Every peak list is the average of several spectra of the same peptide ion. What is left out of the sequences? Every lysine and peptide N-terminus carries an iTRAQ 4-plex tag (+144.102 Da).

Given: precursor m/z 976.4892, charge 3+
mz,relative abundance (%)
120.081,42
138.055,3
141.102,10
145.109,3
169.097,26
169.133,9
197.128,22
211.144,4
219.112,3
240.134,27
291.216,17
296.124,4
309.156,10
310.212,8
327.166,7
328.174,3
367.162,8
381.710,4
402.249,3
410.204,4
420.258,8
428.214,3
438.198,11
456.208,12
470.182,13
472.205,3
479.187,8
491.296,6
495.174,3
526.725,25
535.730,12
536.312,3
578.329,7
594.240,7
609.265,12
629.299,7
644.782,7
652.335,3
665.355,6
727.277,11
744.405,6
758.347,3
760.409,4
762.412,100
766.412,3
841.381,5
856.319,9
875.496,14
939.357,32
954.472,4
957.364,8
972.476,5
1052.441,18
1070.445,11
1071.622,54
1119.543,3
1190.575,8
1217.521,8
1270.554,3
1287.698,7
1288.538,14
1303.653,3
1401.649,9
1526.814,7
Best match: GS(ph)GSVDETLFALPAASEPVIPSSAEK, good, 90% or GSGS(ph)VDETLFALPAASEPVIPSSAEK, speculative, 10%
Theoretical neutral mass: 2926.4456 Da; Explained intensity: 81%; From protein: Reticulon-4 (Rtn4, Q99P72); Position in protein: 164-189; Species: Mus musculus; Residues the ladder does not order: G1-D6, P13-A15, S16-E17, P18-V19
Peaks accounted for (top candidate):
762.412,y6
1071.622,y9
120.081,immonium F
939.357,b8-H2O
240.134,int PAA
169.097,int PA
197.128,int PV
1052.441,b9-H2O
291.216,y1
875.496,y7
1288.538,b11
456.208,int PAASE
1070.445,b9
727.277,b6
141.102,int PA-CO
169.133,int PV-CO
856.319,b7
1401.649,b12
957.364,b8
310.212,int PVI
1190.575,b11-H3PO4
420.258,y2
1217.521,b10
327.166,int PAAS
594.240,b5-H2O
629.299,b6-H3PO4
578.329,y4
1526.814,y14
1287.698,y11
491.296,y3
665.355,y5
744.405,y6-H2O
972.476,b9-H3PO4
211.144,int LP
381.710,y6++
472.205,int PSSAE
145.109,cleaved tag
1119.543,b10-H3PO4
328.174,b3-H3PO4
1303.653,b12-H3PO4
536.312,y9++
402.249,y2-H2O
758.347,b7-H3PO4
219.112,int FA
1270.554,b11-H2O
495.174,b4-H2O

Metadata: Species of origin: Mus musculus. Peptide fragmentation: HCD.